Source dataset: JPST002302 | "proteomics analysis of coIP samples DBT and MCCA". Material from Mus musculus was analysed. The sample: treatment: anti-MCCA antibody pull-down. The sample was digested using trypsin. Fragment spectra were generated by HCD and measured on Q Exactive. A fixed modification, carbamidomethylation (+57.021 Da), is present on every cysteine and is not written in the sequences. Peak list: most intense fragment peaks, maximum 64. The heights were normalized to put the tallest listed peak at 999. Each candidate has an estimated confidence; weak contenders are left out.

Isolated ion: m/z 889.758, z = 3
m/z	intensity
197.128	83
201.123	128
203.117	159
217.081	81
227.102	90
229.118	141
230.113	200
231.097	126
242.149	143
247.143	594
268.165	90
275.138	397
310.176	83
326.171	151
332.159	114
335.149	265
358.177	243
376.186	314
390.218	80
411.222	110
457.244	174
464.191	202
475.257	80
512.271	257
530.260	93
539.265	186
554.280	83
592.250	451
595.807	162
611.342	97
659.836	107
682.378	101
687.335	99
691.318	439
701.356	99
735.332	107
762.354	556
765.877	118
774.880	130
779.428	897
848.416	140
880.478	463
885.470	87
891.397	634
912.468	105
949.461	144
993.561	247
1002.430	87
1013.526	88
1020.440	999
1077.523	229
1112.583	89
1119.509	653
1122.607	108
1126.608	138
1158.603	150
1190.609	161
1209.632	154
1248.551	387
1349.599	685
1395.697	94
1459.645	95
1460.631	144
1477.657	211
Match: KKM(+15.99)ESDLTQLQTEVEEAVQECR
Reliability: almost certain, 99%
Modifications: oxidation on M3 | Chemical formula: C108H183N31O43S2 | Calculated monoisotopic mass: 2666.2527 Da | Matched intensity: 60% | Cleavages seen: 15 of 21 | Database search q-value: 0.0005 | Neutral mass: 2666.252 Da | Order not fixed by the main ion series: K1-D6, C21-R22
Peak annotations: 201.123 -> internal DL-CO, 217.081 -> internal ES, 229.118 -> internal DL, 230.113 -> internal TQ, 231.097 -> internal TE, 242.149 -> internal QL, 335.149 -> y2, 464.191 -> y3, 530.260 -> b9-H2O(2+), 539.265 -> b9(2+), 592.250 -> y4, 595.807 -> b10(2+), 659.836 -> b11(2+), 691.318 -> y5, 701.356 -> b12-H2O(2+), 735.332 -> b6, 762.354 -> y6, 765.877 -> b13-H2O(2+), 774.880 -> b13(2+), 848.416 -> b7, 885.470 -> b8-CH4SO, 891.397 -> y7, 949.461 -> b8, 1002.430 -> y8-H2O, 1013.526 -> b9-CH4SO, 1020.440 -> y8, 1077.523 -> b9, 1119.509 -> y9, 1126.608 -> b10-CH4SO, 1190.609 -> b10, 1248.551 -> y10, 1349.599 -> y11, 1459.645 -> y12-H2O, 1460.631 -> y12-NH3, 1477.657 -> y12